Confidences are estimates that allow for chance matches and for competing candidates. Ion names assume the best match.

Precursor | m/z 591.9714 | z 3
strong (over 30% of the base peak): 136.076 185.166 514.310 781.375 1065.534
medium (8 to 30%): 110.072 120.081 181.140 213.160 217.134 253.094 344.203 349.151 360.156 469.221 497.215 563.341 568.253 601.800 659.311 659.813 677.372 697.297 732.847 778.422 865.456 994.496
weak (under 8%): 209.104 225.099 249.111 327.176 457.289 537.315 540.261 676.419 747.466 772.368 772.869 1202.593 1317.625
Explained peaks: y1 +R[Label:13C(6)] = 181.140 | y2 +Y = 344.203 | y4 +GL = 514.310 | y5 +Y = 677.372 | y6 +T = 778.422 | y7 +S = 865.456 | y8 +E = 994.496 | y9 +A = 1065.534 | y10 +H = 1202.593 | y10^2 = 601.800 | y12^2 +FD = 732.847 | y13^2 +P = 781.375 | b2 +LV = 213.160 | b12 = 1317.625 | b12^2 = 659.311 | y2-NH3 = 327.176 | y13-H2O^2 = 772.368 | y13-NH3^2 = 772.869 | b10-H2O^2 = 540.261 | a2 = 185.166 | int HA = 209.104 | int DH-CO = 225.099 | int DH = 253.094 | int PFD = 360.156 | int PFDH = 497.215 | int PFDHA = 568.253 | int PFDHAE = 697.297 | immonium H = 110.072 | immonium F = 120.081 | immonium Y = 136.076 | b12^2+i = 659.813
Proposed sequence: LVPFDHAESTYGLYR[Label:13C(6)]
Estimated confidence: 99%
Lower-ranked matches: -
Modifications: a heavy SILAC label on R15; Chemical formula: C76[13C]6H118N20O24; Intensity explained: 89%; Backbone bonds with an ion: 12 of 14; Protein match: 6-phosphogluconolactonase (PGLS, O95336); Stretches of unproven order: L1-V2, F4-D5

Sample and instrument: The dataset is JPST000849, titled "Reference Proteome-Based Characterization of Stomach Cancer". The sample under study is from Homo sapiens. Quantitative proteomic characterization of stomach (gastric) cancer cell lines using a SILAC-labelled reference proteome as an internal standard. Several gastric cancer cell lines (SNU-1, SNU-5, SNU-16, MKN-45, MKN-74) were analysed with replicates and peptide fractionation. Proteolytic enzyme: trypsin. Acquisition details: instrument Q Exactive, fragmentation HCD.